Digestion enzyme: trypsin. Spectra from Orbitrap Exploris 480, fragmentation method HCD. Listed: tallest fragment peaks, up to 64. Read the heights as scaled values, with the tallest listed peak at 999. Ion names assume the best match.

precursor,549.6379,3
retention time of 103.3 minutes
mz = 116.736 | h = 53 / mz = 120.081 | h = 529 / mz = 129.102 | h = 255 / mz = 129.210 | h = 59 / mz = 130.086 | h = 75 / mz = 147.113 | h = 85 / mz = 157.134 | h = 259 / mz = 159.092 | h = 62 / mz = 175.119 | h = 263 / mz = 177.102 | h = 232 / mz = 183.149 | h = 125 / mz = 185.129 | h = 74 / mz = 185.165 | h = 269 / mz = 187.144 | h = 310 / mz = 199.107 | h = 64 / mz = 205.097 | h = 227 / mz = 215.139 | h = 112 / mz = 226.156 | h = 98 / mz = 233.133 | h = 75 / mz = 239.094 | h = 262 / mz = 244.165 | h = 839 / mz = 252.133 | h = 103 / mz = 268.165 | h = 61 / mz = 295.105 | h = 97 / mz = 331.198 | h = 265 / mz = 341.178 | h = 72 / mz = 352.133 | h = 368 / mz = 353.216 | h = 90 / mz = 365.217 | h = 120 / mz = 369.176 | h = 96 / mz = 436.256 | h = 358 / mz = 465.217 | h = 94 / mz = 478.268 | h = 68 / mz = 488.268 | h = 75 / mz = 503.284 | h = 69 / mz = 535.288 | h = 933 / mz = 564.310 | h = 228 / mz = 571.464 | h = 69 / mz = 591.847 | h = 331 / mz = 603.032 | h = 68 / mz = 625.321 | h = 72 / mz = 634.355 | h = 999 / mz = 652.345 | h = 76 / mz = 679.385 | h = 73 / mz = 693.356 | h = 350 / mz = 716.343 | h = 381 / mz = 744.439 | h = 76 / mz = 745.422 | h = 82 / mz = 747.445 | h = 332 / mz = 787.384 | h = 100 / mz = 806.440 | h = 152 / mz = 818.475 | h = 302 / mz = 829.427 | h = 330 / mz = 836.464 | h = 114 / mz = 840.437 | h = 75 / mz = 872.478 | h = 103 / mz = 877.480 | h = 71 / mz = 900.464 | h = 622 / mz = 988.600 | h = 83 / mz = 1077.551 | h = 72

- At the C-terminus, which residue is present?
  Residue: lysine (K).

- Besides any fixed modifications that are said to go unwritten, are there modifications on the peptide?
  Yes. Mods: oxidation on M3.

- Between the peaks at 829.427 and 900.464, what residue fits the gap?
  Spacing 71.037 -> alanine (A), residue mass 71.037.

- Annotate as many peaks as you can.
  - imm(F), 120.081
- y1-H2O, 129.102
- y1-NH3, 130.086
- y1, 147.113
- int LA-CO, 157.134
- a2, 177.102
- int LA, 185.129
- b2, 205.097
- y2-H2O, 226.156
- y2, 244.165
- int PPG, 252.133
- int PGL, 268.165
- y3, 331.198
- b3, 352.133
- y7-H2O²⁺, 365.217
- int PPGLA, 436.256
- b4, 465.217
- y4, 478.268
- y5, 535.288
- y12²⁺, 591.847
- y6, 634.355
- b7-CH4SO, 652.345
- b7, 716.343
- y7, 747.445
- y8, 818.475
- b8, 829.427
- b9-CH4SO, 836.464
- b9, 900.464

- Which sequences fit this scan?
  #1 GFM(ox)LPPGLAIVGFSPK 99%

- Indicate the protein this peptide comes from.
  L-aspartate--glyoxylate aminotransferase (bhcA, A1B8Z3), residues 197 to 212.

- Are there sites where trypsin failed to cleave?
  No.

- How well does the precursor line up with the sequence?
  The calculated m/z is 549.6373, so the error is +1.0 ppm.

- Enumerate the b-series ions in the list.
  b2, b3, b4, b7, b8 and b9.